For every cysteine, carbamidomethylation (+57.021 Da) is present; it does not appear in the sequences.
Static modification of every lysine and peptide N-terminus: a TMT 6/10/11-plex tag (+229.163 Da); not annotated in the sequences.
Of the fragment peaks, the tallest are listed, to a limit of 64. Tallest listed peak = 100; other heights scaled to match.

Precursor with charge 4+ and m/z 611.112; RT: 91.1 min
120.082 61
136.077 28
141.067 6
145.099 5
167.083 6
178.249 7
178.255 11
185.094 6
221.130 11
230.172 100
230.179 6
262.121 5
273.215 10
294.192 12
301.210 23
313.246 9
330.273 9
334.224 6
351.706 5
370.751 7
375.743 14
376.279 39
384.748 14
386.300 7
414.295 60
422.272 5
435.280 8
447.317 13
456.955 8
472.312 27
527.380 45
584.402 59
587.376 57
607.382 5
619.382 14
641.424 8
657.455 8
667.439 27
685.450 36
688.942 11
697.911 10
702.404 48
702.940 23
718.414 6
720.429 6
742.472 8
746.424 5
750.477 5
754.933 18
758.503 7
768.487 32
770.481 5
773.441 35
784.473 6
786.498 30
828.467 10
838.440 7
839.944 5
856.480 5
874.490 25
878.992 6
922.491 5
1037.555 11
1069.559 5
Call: ALLGTTFNKYTADGT[-18.0106]AK
How sure: 85%
Close rivals: none of these (prob. 15%)
Calculated monoisotopic mass: 2440.3934 Da
Protein match: Putative cell wall binding repeat 2-containing protein (Dhaf_4483, B8FWI6)
Residues: 1046-1062
Species: Desulfitobacterium hafniense
Measured neutral mass: 2440.419 Da
Residues whose order the peaks leave open: G14-T15
Ions assigned: 376.28: y1, 447.32: y2, 587.38: y4, 294.19: y4^2+, 702.40: y5, 351.71: y5^2+, 773.44: y6, 874.49: y7, 1037.56: y8, 697.91: y9^2+, 754.93: y10^2+, 828.47: y11^2+, 878.99: y12^2+, 301.21: b1, 414.30: b2, 527.38: b3, 584.40: b4, 685.45: b5, 786.50: b6, 702.94: b9^2+, 784.47: b10^2+, 856.48: y7-H2O, 746.42: y10-NH3^2+, 667.44: b5-H2O, 768.49: b6-H2O, 273.22: a1, 386.30: a2, 657.46: a5, 758.50: a6, 141.07: int. GT[-18.0106], 262.12: int. FN, 472.31: int. NK, 619.38: int. FNK, 720.43: int. TFNK, 120.08: immonium F, 136.08: immonium Y, 230.17: cleaved tag

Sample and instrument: The sample was taken from Desulfitobacterium hafniense DCB-2. Cell pellets sonicated, SDS-solubilised, FASP digestion with Lys-C/trypsin, TMT10plex labelling, pooled, OFF-Gel fractionation into 12 fractions; nano RP C18 LC on Orbitrap Fusion Lumos, top-speed DDA with HCD. Recorded for this sample: strain: DCB-2; material: cells; extract: OFF-Gel peptide fraction; fraction: 11. Proteins were cut into peptides with trypsin. The fragmentation method was HCD, and the measurements were made on Orbitrap Fusion Lumos.